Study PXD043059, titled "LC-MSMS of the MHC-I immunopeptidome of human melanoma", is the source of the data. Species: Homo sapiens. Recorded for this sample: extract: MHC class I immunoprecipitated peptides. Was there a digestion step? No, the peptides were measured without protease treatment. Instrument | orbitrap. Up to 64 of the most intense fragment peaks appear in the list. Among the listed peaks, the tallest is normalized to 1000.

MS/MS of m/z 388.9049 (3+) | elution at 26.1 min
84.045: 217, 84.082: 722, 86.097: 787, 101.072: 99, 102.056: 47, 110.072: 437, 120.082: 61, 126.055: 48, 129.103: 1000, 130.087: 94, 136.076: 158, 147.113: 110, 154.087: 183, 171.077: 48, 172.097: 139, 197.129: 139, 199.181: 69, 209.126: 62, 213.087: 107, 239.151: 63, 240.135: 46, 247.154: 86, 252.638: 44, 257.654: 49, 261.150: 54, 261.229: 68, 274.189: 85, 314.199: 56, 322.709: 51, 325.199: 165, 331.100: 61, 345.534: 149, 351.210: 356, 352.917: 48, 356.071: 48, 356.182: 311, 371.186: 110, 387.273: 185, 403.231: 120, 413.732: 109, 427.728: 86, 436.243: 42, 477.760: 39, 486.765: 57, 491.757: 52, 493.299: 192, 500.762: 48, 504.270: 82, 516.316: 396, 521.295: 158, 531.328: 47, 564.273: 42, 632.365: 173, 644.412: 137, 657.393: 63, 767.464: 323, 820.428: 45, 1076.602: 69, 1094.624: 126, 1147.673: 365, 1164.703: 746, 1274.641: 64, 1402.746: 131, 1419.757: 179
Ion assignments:
m/z 387.273: y3 +VRL
m/z 516.316: y4 +E
m/z 644.412: y5 +K
m/z 322.709: y5++
m/z 521.295: b4
m/z 261.150: b4++
m/z 325.199: b5++ +K
m/z 314.199: y5-NH3++
m/z 504.270: b4-NH3
m/z 252.638: b4-NH3++
m/z 632.365: b5-NH3
m/z 493.299: a4
m/z 1164.703: parent
m/z 84.045: imm E-H2O
m/z 84.082: imm K-NH3
m/z 86.097: imm L/I
m/z 102.056: imm E
m/z 110.072: imm H
First choice: RLNHKEVRL
Probability correct: 90%
Molecular formula: C50H89N19O13
Theoretical neutral mass: 1163.6887 Da
Precursor error: +3.6 ppm
Share of listed intensity explained: 44%
Bond coverage: 3 of 8
Neutral mass: 1163.693 Da
Stretches of unproven order: R1-H4, V7-L9